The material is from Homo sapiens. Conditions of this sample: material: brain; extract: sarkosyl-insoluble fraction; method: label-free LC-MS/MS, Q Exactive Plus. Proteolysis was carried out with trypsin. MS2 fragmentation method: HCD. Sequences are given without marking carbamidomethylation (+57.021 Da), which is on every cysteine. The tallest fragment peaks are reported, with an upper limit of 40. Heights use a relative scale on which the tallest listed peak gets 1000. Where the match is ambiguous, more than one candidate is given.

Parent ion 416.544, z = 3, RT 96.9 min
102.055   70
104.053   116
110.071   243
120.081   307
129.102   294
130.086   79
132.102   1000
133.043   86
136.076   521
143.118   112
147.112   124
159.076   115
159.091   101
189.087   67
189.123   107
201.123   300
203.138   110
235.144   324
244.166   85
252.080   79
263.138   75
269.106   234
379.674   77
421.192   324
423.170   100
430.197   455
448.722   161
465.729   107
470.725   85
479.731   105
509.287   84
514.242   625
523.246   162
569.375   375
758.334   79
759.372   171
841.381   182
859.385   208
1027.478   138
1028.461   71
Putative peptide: MHARDFTVSAL
Match confidence: high, 99%
Other candidates: none
Modified residues: none | Monoisotopic mass: 1246.6128 Da | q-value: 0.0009 | Species: Homo sapiens | Termini: one end was not made by the enzyme | Residues the ladder does not order: M1-H2, A3-F6
Ion assignments: 104.053: Imm-M | 110.071: Imm-H | 120.081: Imm-F | 132.102: y1 | 159.076: int SA | 201.123: int TV | 203.138: y2 | 269.106: b2 | 379.674: b6²⁺ | 421.192: b7-H2O²⁺ | 430.197: b7²⁺ | 470.725: b8-H2O²⁺ | 479.731: b8²⁺ | 514.242: b9-H2O²⁺ | 523.246: b9²⁺ | 758.334: b6 | 841.381: b7-H2O | 859.385: b7 | 1027.478: b9-H2O | 1028.461: b9-NH3